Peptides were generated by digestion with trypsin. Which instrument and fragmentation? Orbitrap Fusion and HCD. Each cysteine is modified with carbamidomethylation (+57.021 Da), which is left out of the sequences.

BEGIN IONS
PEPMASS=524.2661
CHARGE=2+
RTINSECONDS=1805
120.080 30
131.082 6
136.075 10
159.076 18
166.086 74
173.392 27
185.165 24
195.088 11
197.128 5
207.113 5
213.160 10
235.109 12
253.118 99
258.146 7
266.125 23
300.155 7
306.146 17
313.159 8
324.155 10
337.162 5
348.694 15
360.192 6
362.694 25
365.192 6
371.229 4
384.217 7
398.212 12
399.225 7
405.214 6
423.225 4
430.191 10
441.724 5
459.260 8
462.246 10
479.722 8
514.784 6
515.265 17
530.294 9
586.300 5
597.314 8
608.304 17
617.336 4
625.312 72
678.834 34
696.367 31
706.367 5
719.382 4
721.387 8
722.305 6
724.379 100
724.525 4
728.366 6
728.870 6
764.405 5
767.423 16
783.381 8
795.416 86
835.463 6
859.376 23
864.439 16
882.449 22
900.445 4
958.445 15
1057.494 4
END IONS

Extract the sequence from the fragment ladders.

With a charge of 2+, the precursor at m/z 524.2661 amounts to 1046.518 Da as a neutral molecule.

y ladder (C-terminus first), start = water + proton (19.018):
y1 166.086: +147.068 = F
y2 253.118: +87.032 = S
y3 324.155: +71.037 = A
y4 423.225: +99.070 = V
MH+ minus the last y ion: 624.30 = a gap, left open

With a proton (1.007) as the starting point, the b ladder from the N-terminus reads:
b2 195.088: +194.081 = perhaps G + H (order unknown)
b3 266.125: +71.037 = A
b5 462.246: +196.121 = perhaps P + V (order unknown)
b6 625.312: +163.066 = Y
b7 724.379: +99.067 = V
b8 795.416: +71.037 = A
b9 882.449: +87.033 = S
Step from the last b ion to MH+ less water: 147.07 = F

Putting the steps together: [194.081 Da]A[196.121 Da]YVASF. This is not a full sequence.

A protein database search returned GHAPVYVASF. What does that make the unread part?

The gap of 194.081 is GH, calculated 194.080.
The gap of 196.121 is PV, calculated 196.121.
Its calculated mass is 1046.519 Da, and the precursor gives 1046.518.

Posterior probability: 99%
Peak identities: 166.086 is y1, 253.118 is y2, 324.155 is y3, 423.225 is y4, 195.088 is b2, 266.125 is b3, 462.246 is b5, 625.312 is b6, 313.159 is b6(2+), 724.379 is b7, 362.694 is b7(2+), 795.416 is b8, 398.212 is b8(2+), 882.449 is b9, 441.724 is b9(2+), 235.109 is y2-H2O, 306.146 is y3-H2O, 405.214 is y4-H2O, 764.405 is y7-H2O, 706.367 is b7-H2O, 864.439 is b9-H2O, 597.314 is a6, 767.423 is a8, 515.265 is precursor-H2O(2+), 131.082 is int. AS-CO, 159.076 is int. AS, 197.128 is int. PV, 258.146 is int. VAS, 360.192 is int. PVY, 459.260 is int. PVYV, 530.294 is int. PVYVA, 120.080 is imm F, 136.075 is imm Y